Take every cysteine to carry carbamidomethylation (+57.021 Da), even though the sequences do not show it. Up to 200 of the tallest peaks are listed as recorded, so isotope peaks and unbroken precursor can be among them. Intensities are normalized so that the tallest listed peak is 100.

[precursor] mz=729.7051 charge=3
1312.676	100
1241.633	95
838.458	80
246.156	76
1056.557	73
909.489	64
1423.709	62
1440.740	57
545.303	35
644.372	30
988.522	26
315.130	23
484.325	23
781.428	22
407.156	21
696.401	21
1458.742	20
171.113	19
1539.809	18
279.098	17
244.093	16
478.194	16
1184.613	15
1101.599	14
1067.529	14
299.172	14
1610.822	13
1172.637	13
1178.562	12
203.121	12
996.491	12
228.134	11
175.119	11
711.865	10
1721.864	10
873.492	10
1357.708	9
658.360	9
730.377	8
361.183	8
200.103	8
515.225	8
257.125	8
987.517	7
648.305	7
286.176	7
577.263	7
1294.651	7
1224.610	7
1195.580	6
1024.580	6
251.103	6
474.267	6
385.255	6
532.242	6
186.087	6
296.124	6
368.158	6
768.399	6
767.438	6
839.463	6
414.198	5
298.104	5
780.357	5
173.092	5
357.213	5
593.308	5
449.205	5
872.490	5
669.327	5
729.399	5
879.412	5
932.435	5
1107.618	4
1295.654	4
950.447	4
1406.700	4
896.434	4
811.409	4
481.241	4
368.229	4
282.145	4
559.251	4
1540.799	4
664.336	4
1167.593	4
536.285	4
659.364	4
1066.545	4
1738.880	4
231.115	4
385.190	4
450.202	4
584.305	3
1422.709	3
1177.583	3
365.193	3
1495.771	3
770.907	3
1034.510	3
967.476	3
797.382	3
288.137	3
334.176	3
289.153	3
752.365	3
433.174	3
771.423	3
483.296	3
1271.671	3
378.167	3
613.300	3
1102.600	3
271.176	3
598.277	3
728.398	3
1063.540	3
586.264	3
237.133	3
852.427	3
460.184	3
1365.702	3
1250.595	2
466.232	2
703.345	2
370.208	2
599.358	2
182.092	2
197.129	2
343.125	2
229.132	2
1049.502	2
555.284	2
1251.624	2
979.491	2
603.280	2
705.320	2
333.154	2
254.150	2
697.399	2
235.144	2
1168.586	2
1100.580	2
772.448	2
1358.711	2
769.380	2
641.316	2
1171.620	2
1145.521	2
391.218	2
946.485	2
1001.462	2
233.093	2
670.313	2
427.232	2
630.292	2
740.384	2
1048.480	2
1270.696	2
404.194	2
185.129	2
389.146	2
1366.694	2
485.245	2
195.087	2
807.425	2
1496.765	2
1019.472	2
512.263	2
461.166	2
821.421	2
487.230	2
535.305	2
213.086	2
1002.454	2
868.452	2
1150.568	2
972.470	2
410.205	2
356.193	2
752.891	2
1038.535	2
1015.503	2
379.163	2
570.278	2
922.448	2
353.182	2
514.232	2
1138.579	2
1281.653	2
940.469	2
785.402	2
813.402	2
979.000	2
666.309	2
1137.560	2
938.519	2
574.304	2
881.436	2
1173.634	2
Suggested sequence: AVYDQAVQAGQFAGHVALDAR
Reliability: 99%
Competing matches: none
Formula: C96H147N29O30
Theoretical neutral mass: 2186.0869 Da
Precursor error: +3.0 ppm
Matched intensity: 64%
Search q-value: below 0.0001
Measured neutral mass: 2186.093 Da
Fragment assignments:
ion	m/z
y1	175.119
y2	246.156
y3	361.183
y4	474.267
y5	545.303
y6	644.372
y7	781.428
y7^2+	391.218
y8	838.458
y9	909.489
y10	1056.557
y11	1184.613
y12	1241.633
y13	1312.676
y14	1440.740
y15	1539.809
y16	1610.822
y17	1738.880
b2	171.113
b3	334.176
b4	449.205
b5	577.263
b6	648.305
y2-NH3	229.132
y8-NH3	821.421
y10-H2O	1038.535
y11-NH3	1167.593
y11-NH3^2+	584.305
y12-NH3	1224.610
y13-H2O	1294.651
y14-H2O	1422.709
y14-NH3	1423.709
y14-H2O^2+	711.865
y17-NH3	1721.864
b5-H2O	559.251
b6-H2O	630.292
int(AL)	185.129
int(GQ)	186.087
int(GH)	195.087
int(QA)	200.103
int(VQ)	228.134
int(HV)	237.133
int(DQ)	244.093
int(YD-CO)	251.103
int(QAG)	257.125
int(YD)	279.098
int(QAV)	299.172
int(DQA)	315.130
int(GQF)	333.154
int(VQAG)	356.193
int(AGHV)	365.193
int(AVQA)	370.208
int(VYD)	378.167
int(AGQF)	404.194
int(YDQ)	407.156
int(DQAV)	414.198
int(QAVQ)	427.232
int(YDQA)	478.194
y8 isotope	839.463
y11-NH3 isotope	1168.586
y13-H2O isotope	1295.654
Probable co-eluting peptide: VMGAGIVHSYM[+15.9949]SVAAPDVPLR (3+, m/z 729.37): b2 231.115, b3 288.137, y3 385.255, y4 484.325, y6 696.401, y7 767.438, b10 1015.503, y10 1024.580, y11 1171.620

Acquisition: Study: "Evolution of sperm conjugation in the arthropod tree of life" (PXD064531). Recorded for this sample: organism: Cuerna striata; material: spermatostyles (pooled from several males); extract: SDS-PAGE gel slice, in-gel tryptic digest; fraction: gel slice 2. Protein digestion was performed with trypsin. MS instrument: Orbitrap Fusion Lumos.